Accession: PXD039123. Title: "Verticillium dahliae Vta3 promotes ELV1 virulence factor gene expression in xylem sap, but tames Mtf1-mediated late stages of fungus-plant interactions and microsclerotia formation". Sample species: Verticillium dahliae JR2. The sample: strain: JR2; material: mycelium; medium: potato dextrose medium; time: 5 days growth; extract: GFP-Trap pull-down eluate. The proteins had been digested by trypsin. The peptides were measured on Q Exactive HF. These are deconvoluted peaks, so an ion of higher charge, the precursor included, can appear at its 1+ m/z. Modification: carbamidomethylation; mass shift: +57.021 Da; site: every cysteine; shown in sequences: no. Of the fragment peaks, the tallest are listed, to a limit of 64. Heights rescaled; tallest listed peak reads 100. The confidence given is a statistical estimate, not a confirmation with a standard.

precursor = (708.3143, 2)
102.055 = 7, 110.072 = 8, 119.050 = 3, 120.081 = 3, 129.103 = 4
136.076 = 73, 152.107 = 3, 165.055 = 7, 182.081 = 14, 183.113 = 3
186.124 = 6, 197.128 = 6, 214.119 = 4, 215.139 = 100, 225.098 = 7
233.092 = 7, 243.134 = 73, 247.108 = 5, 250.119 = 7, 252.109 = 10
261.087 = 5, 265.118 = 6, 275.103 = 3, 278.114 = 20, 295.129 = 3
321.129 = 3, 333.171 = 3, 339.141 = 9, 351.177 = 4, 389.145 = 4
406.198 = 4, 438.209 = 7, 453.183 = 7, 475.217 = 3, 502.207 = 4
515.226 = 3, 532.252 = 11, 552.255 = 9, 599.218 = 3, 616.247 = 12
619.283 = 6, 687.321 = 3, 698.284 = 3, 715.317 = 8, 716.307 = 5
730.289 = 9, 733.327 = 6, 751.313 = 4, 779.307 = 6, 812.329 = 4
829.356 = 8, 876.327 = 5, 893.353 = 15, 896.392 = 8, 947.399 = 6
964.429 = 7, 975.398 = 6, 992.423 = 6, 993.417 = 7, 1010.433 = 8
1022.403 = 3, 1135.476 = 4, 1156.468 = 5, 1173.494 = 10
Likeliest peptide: LEYNYNSHNVY - 99%
Molecular formula: C64H86N16O21; Calculated monoisotopic mass: 1414.6153 Da; Share of listed intensity explained: 73%; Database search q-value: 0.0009; Protein match: Green fluorescent protein (GFP, P42212); Position in protein: 141-151; Observed mass: 1414.614 Da; Termini: one end was not made by the enzyme; Residues the ladder does not order: L1-E2, H8-N9
Fragment ions:
* 102.055 = imm E
* 110.072 = imm H
* 136.076 = imm Y
* 182.081 = y1
* 186.124 = int NV-CO
* 214.119 = int NV
* 215.139 = a2
* 225.098 = int SH
* 243.134 = b2
* 250.119 = int YN-CO
* 252.109 = int HN
* 278.114 = int YN
* 321.129 = int NSH-H2O
* 339.141 = int NSH
* 351.177 = int HNV
* 406.198 = b3
* 438.209 = int SHNV
* 453.183 = int NSHN
* 502.207 = int YNSH
* 515.226 = y4-NH3
* 532.252 = y4
* 619.283 = y5
* 715.317 = y6-H2O
* 716.307 = y6-NH3
* 733.327 = y6
* 896.392 = y7
* 992.423 = y8-H2O
* 993.417 = y8-H2O iso1
* 1010.433 = y8
* 1135.476 = b9
* 1156.468 = y9-NH3
* 1173.494 = y9